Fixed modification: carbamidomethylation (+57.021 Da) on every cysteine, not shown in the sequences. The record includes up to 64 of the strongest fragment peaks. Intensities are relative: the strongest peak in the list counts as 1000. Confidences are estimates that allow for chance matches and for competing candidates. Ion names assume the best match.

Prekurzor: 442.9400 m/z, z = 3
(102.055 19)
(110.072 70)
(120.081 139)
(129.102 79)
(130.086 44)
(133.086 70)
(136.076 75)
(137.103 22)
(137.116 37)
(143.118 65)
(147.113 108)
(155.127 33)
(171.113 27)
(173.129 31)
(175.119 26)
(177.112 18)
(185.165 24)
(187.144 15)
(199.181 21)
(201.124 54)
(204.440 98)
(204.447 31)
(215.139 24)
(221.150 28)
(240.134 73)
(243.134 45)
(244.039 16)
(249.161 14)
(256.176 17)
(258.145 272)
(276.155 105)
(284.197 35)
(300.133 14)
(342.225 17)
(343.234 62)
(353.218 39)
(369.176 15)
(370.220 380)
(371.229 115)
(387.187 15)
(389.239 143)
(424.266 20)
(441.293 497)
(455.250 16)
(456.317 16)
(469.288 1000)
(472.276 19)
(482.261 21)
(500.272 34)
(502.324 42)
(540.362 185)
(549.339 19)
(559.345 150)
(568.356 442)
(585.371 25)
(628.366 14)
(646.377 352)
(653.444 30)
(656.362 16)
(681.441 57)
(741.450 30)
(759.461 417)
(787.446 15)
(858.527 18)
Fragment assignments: 147.113: y1 +K | 276.155: y2 +E | 389.239: y3 +L | 502.324: y4 +L | 559.345: y5 +G | 646.377: y6 +S | 759.461: y7 +L | 858.527: y8 +V | 256.176: b2 +RV | 370.220: b3 +N | 469.288: b4 +V | 568.356: b5 +V | 681.441: b6 +L | 129.102: y1-H2O | 130.086: y1-NH3 | 258.145: y2-H2O | 371.229: y3-H2O | 628.366: y6-H2O | 741.450: y7-H2O | 120.081: b2-NH3²⁺ | 342.225: a3 | 441.293: a4 | 540.362: a5 | 653.444: a6 | 143.118: internal GL-CO | 171.113: internal GL | 173.129: internal LS-CO | 201.124: internal LS | 215.139: internal LE-CO | 243.134: internal LE | 284.197: internal GLL | 102.055: imm(E)
Top candidate: RVNVVLSGLLEK (confident)
Modified residues: none
Calculated monoisotopic mass: 1325.8031 Da
Intensity explained: 83%
Bond coverage: 10 of 11
Protein match: LON peptidase N-terminal domain and RING finger protein 2 (LONRF2, Q1L5Z9)
Residues: 178-189
Taxon: Homo sapiens
Observed mass: 1325.798 Da
Residues the ladder does not order: R1-V2

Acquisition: The sample was sourced from Homo sapiens. The sample: strain: HEK293; material: cells; method: SILAC labelling; fraction: 08. Proteins were digested with trypsin. The fragments were produced by HCD.